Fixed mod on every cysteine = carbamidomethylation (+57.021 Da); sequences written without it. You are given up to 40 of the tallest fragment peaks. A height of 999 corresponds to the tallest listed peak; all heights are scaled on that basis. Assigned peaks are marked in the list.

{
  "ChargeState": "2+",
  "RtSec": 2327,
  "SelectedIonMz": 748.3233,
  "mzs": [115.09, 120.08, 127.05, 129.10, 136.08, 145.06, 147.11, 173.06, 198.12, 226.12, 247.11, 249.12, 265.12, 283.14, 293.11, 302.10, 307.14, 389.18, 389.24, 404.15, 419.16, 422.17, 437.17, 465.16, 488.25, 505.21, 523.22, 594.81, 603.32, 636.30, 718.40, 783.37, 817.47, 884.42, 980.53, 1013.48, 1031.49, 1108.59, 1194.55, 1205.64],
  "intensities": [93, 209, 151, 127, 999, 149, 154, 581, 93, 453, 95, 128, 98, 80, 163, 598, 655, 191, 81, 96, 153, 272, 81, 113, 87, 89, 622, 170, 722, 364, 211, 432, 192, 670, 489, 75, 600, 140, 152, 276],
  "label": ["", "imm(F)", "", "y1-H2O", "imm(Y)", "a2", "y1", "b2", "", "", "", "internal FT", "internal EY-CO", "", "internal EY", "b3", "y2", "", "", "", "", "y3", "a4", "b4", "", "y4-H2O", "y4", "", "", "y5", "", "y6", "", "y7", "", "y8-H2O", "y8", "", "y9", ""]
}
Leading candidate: GDEYFTFITDCK
Estimated probability: 0.99
PTMs: only the fixed ones
Formula: C67H94N14O23S
Error: -1.1 ppm
Matched intensity: 66%
Backbone bonds with an ion: 10 of 11
Taxon: Homo sapiens
Order not shown by the fragments: G1-D2

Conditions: The sample was obtained from Homo sapiens. Fragment ions were generated by HCD.